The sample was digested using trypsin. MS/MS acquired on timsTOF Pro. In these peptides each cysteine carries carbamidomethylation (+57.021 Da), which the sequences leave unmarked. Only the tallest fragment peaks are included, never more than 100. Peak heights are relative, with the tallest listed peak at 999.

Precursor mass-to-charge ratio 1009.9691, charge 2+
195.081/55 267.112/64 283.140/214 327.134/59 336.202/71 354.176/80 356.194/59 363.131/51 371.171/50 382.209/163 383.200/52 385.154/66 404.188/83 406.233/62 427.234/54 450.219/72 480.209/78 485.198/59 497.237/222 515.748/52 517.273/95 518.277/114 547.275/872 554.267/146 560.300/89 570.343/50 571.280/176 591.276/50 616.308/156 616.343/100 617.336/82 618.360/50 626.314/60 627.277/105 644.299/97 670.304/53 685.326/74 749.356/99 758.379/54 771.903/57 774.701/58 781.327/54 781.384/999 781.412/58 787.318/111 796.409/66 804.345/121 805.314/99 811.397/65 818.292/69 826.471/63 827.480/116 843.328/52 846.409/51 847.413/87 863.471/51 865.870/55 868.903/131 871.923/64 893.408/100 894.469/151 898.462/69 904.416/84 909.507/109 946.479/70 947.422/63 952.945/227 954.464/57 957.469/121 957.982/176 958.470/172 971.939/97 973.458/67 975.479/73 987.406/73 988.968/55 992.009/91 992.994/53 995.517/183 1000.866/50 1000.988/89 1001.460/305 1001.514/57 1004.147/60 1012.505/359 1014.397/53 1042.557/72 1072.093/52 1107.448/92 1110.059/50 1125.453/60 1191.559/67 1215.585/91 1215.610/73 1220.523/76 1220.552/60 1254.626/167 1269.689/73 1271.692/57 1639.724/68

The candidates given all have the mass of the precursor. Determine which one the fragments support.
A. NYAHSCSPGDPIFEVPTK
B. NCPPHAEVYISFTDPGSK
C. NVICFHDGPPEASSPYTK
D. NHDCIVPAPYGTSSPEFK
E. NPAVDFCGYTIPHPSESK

Option E. Compare the matched b and y ions: 1 for A, 3 for B, 1 for C, 1 for D and 16 for E.

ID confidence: 99%
Fragment ions: 781.384 y7; 547.275 y5; 1001.460 parent-NH3++; 952.945 y17++; 497.237 b5; 283.140 b3; 995.517 y9; 571.280 y10-NH3++; 382.209 b4; 616.308 a6; 894.469 y8; 868.903 y15++; 804.345 b7; 787.318 b7-NH3; 627.277 b6-NH3; 893.408 b16++; 644.299 b6; 1107.448 b10-H2O; 904.416 y16++; 480.209 b5-NH3; 1215.610 y11; 450.219 y4; 1639.724 b15-NH3; 1220.552 b11-H2O; 1125.453 b10